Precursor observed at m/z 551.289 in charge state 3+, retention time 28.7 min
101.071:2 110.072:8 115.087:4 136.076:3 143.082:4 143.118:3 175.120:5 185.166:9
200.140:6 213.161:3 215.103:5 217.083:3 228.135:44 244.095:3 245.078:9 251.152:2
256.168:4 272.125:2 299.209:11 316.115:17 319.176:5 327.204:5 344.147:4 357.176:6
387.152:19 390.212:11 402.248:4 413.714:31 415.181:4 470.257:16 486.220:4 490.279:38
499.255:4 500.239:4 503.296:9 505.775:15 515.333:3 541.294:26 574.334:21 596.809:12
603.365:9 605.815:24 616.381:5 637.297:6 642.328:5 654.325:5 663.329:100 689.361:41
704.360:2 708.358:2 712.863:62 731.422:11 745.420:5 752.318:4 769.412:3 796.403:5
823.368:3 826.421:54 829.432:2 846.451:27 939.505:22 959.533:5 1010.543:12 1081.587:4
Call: GGLVDEAALHDALASGR
P(correct): 0.99
PTMs: none | Molecular formula: C69H114N22O25 | Calculated mass: 1650.8325 Da | Intensity explained: 71% | Cleavages seen: 14 of 16 | Protein match: D-isomer specific 2-hydroxyacid dehydrogenase family protein (DVU_0339, Q72F75) | Residues whose order the peaks leave open: S15-G16
Fragment annotation:
110.072 → H immonium
175.120 → y1
185.166 → internal LV-CO
200.140 → a3
213.161 → internal LV
215.103 → internal VD
217.083 → internal DE-CO
228.135 → b3
245.078 → internal DE
251.152 → internal LH
272.125 → internal EAA
299.209 → a4
316.115 → internal DEA
319.176 → y3
327.204 → b4
344.147 → internal VDE
387.152 → internal DEAA
390.212 → y4
413.714 → y8 2+
415.181 → internal VDEA
470.257 → y9 2+
503.296 → y5
505.775 → y10 2+
541.294 → y11 2+
574.334 → y6
596.809 → y12-H2O 2+
605.815 → y12 2+
654.325 → y13-H2O 2+
663.329 → y13 2+
689.361 → y7
712.863 → y14 2+
769.412 → y15 2+
939.505 → y9
1010.543 → y10
1081.587 → y11
Further peaks fit a co-eluting peptide: AAIDQIPAFR [z=2] - b2 143.082, b3 256.168, y4 490.279, b5 499.255, y5 603.365, y6 731.422, y7 846.451, y8 959.533

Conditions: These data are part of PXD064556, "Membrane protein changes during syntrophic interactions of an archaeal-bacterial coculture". Species listed for the study: Nitratidesulfovibrio vulgaris str. Hildenborough and Methanococcus maripaludis S2. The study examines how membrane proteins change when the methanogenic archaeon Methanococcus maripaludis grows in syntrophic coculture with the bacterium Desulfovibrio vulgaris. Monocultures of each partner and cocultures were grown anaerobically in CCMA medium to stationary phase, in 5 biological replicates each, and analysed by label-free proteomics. The sample: material: whole cells; medium: CCMA medium, anaerobic, 37 °C; time: stationary phase. Enzyme: trypsin. The fragmentation method was HCD, and the measurements were made on Orbitrap Exploris 480.